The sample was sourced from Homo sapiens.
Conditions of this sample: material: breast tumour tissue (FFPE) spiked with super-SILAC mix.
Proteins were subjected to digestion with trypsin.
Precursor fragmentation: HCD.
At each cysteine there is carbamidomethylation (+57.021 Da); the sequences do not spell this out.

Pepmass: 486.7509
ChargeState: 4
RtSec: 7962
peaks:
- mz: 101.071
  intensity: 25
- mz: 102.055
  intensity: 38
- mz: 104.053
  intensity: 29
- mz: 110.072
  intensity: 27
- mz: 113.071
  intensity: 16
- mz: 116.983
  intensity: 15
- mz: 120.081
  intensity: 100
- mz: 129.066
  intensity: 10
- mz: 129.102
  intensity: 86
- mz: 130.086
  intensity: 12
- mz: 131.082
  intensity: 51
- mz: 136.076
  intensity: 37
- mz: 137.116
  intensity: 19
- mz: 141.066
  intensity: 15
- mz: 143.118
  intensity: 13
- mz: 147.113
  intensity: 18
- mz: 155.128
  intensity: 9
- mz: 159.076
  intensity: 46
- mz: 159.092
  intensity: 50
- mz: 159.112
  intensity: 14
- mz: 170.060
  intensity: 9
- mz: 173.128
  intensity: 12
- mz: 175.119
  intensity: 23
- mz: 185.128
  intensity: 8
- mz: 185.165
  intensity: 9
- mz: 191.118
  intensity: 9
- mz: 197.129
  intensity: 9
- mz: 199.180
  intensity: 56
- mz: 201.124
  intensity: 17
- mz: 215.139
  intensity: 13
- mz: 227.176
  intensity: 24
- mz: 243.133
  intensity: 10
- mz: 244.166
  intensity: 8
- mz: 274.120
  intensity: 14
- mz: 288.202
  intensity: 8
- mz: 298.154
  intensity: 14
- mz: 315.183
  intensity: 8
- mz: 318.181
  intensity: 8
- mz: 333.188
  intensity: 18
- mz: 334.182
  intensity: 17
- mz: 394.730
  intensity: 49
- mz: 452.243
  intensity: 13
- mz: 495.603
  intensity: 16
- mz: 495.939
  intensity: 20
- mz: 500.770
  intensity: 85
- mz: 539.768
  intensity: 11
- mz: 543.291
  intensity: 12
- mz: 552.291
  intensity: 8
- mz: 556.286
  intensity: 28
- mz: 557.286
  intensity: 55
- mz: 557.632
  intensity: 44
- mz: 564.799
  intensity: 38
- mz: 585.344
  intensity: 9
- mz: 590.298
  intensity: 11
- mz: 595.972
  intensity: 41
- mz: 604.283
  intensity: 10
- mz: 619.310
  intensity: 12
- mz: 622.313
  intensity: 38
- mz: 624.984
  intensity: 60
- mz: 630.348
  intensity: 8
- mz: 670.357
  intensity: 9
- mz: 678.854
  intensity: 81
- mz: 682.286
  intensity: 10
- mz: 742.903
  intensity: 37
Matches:
- ASDWKLDQPDWTGRLR (99%)
Mods: none; Formula: C86H130N26O26; Theoretical neutral mass: 1942.9650 Da; Mass error: +4.9 ppm; Explained intensity: 50%; Bonds covered: 12 of 15; Protein: Adaptin ear-binding coat-associated protein 1 (NECAP1, Q8NC96); Protein positions: 33-48; Species: Homo sapiens; Observed mass: 1942.974 Da; Residues the ladder does not order: W11-R14
Assigned peaks:
- 175.119: y1 +R
- 288.202: y2 +L
- 394.730: y6++
- 452.243: y7++ +D
- 500.770: y8++ +P
- 334.182: y8+++
- 564.799: y9++ +Q
- 622.313: y10++ +D
- 678.854: y11++ +L
- 742.903: y12++ +K
- 495.603: y12+++
- 557.632: y13+++ +W
- 595.972: y14+++ +D
- 624.984: y15+++ +S
- 159.076: b2 +AS
- 585.344: y5-NH3
- 556.286: y9-NH3++
- 141.066: b2-H2O
- 131.082: a2
- 315.183: internal-WK
- 543.291: internal-DWKL
- 101.071: Imm-Q
- 159.092: Imm-W
- 495.939: y12+++ M+1